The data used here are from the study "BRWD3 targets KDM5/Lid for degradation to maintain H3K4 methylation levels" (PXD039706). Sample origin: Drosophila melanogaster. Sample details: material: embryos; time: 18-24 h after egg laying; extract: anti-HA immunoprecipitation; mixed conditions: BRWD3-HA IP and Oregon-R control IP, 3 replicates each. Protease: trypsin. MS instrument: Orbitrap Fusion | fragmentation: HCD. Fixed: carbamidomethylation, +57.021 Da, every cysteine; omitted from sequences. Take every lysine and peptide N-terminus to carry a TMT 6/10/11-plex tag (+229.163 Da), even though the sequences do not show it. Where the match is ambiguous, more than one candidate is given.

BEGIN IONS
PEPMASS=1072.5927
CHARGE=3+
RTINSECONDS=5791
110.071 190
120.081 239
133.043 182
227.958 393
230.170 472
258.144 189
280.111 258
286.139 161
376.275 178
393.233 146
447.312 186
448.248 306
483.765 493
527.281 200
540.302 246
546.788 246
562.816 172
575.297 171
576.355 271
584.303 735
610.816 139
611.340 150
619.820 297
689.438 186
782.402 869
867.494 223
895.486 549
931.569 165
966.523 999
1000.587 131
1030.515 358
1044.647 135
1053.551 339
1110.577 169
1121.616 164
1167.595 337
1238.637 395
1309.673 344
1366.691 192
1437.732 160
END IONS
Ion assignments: immonium F at 120.081, whole tag at 230.170, y1 at 376.275, y2 at 447.312, b8++ at 562.816, y3 at 576.355, y4 at 689.438, y6 at 931.569, y7 at 1044.647
Shortlist: {"REGLNVPEITFTDNQDIIELIEAK": 0.90}
Elemental formula: C137[13C]8H237N33[15N]2O46; Theoretical neutral mass: 3214.7491 Da; Error: +2.2 ppm; Matched intensity: 17%; Bonds covered: 7 of 23; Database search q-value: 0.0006; Neutral mass: 3214.756 Da; Order not shown by the fragments: R1-E8, I9-I17, E19-L20